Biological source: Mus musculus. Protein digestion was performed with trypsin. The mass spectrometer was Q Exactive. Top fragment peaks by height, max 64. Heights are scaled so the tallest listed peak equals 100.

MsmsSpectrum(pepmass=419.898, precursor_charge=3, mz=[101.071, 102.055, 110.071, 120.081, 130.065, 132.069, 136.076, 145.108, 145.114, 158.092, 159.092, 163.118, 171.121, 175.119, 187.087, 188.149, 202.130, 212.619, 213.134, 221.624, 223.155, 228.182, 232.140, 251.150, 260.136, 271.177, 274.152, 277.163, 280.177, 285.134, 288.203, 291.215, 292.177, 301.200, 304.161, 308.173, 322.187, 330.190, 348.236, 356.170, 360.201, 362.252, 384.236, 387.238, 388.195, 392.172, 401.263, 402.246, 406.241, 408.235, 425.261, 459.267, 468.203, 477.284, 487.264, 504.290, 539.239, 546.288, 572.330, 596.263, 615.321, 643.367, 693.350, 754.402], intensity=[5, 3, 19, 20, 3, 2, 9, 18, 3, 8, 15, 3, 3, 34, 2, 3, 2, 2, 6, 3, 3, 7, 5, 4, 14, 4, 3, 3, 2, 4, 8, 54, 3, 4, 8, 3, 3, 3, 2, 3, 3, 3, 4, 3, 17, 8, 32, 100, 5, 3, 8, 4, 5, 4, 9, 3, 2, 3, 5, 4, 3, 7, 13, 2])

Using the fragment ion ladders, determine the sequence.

Charge 3+ and m/z 419.898 put the neutral mass of the precursor at 1256.672 Da.

y series, read from the C-terminus, starting from water plus a proton (19.018):
y1 175.119: +156.101 = R
y2 288.203: +113.084 = L/I
y3 425.261: +137.058 = H
y4 572.330: +147.069 = F
y5 643.367: +71.037 = A
From the end of the y ladder to the whole peptide (MH+): 614.31 = a gap, left open

b series, read from the N-terminus, beginning at a proton (1.007):
b1 260.136: +259.129 = D with the terminal +144.10
b2 388.195: +128.059 = Q
b3 487.264: +99.069 = V
b4 615.321: +128.057 = Q

Spectrum assigned to (itraq4)-DQVQAFHLR (calc. 1256.675 Da). Note that the steps do not separate L from I.

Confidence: secure, 99%
Assigned peaks: 101.071: immonium Q, 110.071: immonium H, 120.081: immonium F, 145.108: whole tag, 158.092: y1-NH3, 175.119: y1, 213.134: y3²⁺, 232.140: a1, 260.136: b1, 271.177: y2-NH3, 288.203: y2, 322.187: y5²⁺, 356.170: internal-AFH, 360.201: a2, 388.195: b2, 408.235: y3-NH3, 425.261: y3, 459.267: a3, 487.264: b3, 572.330: y4, 615.321: b4, 643.367: y5, 754.402: y6-NH3